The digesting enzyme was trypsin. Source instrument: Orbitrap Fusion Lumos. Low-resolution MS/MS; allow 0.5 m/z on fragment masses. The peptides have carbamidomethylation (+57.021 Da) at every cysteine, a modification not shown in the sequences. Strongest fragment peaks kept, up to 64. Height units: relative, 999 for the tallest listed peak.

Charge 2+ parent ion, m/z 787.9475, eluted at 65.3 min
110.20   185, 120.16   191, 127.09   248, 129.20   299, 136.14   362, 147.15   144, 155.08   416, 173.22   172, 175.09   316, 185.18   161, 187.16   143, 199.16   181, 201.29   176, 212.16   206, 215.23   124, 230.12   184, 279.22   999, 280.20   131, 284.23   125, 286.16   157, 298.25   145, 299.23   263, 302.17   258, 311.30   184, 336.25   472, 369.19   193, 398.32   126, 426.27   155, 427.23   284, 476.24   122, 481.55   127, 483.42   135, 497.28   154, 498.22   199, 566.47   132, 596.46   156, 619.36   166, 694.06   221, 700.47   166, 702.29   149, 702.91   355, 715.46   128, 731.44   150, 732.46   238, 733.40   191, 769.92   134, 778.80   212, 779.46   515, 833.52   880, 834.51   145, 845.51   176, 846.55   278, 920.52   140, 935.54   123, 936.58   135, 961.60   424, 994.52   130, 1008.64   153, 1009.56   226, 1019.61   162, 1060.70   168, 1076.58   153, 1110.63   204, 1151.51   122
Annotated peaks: y7 = 833.52 | y8 = 961.60 | y1 = 175.09 | b4-NH3 = 427.23 | b2-H2O = 212.16 | b5-NH3 = 498.22 | imm(F) = 120.16 | b3-H2O = 311.30 | b2 = 230.12 | y9 = 1060.70 | b6-H2O = 596.46 | b4-H2O = 426.27 | b5-H2O = 497.28 | y7 M+1 = 834.51 | y10++ = 566.47 | y8++ = 481.55 | b9-NH3 = 935.54
Call: QTVDAVKPLSFTLR
Probability: 0.90
Modifications: none | Calculated monoisotopic mass: 1573.8828 Da | Mass error: -1.5 ppm | Bonds covered: 6 of 13 | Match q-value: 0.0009 | Precursor neutral mass: 1573.880 Da | Order not shown by the fragments: Q1-T2, V3-D4, P8-L13